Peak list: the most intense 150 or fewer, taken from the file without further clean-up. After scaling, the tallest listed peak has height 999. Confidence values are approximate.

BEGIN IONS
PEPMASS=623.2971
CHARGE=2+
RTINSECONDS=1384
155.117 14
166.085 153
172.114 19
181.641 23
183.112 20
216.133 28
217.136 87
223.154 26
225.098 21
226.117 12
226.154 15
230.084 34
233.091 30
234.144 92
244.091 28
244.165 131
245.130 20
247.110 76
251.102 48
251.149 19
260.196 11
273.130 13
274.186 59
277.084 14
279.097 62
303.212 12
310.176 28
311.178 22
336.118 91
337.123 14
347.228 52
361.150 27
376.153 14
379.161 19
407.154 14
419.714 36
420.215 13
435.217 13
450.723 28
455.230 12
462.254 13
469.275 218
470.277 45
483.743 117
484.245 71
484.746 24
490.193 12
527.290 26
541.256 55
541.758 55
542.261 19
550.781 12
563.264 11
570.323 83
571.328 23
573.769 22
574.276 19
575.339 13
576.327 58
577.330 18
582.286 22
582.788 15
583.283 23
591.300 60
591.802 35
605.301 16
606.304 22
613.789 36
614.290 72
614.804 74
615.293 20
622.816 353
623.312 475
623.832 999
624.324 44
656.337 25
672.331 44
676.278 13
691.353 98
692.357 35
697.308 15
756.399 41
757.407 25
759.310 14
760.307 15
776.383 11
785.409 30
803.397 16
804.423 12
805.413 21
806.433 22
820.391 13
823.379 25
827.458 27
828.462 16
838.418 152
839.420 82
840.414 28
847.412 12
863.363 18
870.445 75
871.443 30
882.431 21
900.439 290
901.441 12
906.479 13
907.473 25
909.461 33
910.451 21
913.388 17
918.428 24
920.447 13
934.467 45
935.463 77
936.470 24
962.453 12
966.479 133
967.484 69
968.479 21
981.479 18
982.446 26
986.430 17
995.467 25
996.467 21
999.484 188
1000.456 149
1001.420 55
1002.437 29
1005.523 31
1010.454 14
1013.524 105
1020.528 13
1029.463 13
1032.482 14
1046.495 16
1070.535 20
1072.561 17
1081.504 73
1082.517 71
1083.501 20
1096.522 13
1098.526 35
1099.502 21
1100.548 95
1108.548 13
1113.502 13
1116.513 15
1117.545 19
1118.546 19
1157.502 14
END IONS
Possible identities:
1. VM[Oxidation]ENWTPGAPK, probability 99%
Mods: oxidation on M2
Elemental formula: C55H84N14O17S
Mass error: -5.1 ppm
Share of listed intensity explained: 19%
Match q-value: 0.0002
Organism: Saccharomyces cerevisiae
Residues the ladder does not order: P7-A9, P10-K11
Matched peaks:
b2-64: 183.11
internal PGA: 226.12
y2-18: 226.15
y2: 244.17
b2: 247.11
b3: 376.15
y5: 469.28
y5 isotope: 470.28
b4: 490.19
y6: 570.32
y6 isotope: 571.33
y10^2+: 573.77
y10^2+ isotope: 574.28
parent-64^2+: 591.30
parent-64^2+ isotope: 591.80
parent-18^2+: 614.29
b5: 676.28
y7: 756.40
y7 isotope: 757.41
b6-18: 759.31
b6-17: 760.31
y8: 870.45
y8 isotope: 871.44
b8-18: 913.39
y9-18: 981.48
y9-17: 982.45
y9: 999.48
b9: 1002.44
y10-64: 1082.52

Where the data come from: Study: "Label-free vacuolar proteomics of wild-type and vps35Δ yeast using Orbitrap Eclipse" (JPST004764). Sample species: Saccharomyces cerevisiae. Vacuole isolation from stationary-phase cells; digestion with the Preomics iST kit; label-free DDA on an Orbitrap Eclipse with FAIMS (-45/-65 V); Proteome Discoverer search against UniProt yeast, 1% FDR. Conditions of this sample: strain: BY4741; material: isolated vacuoles; genotype: vps35 deletion; time: stationary phase. The proteins had been digested by trypsin. Instrument: Orbitrap Eclipse (fragmentation by HCD).